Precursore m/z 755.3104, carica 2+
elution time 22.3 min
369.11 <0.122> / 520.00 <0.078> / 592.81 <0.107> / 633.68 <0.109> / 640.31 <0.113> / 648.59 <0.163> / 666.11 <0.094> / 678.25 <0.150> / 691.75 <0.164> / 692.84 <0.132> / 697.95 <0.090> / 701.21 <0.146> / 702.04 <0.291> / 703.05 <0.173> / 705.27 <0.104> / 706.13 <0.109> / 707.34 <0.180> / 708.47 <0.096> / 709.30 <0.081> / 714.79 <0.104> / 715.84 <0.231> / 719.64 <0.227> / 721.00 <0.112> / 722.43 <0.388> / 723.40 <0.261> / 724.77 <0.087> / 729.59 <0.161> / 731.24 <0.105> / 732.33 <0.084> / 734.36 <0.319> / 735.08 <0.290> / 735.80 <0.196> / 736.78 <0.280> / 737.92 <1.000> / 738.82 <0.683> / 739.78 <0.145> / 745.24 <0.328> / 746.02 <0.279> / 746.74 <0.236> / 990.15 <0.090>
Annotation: 731.24: y6; 520.00: b4
Best hit: M(ox)EQDGSDENLEAR
P(correct): 60%
Alternatives: none found
Measured neutral mass: 1508.606 Da

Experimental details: Peptides were produced with trypsin as the protease. Fragmentation was carried out by CID. MS2 resolution: low (0.5 m/z tolerance).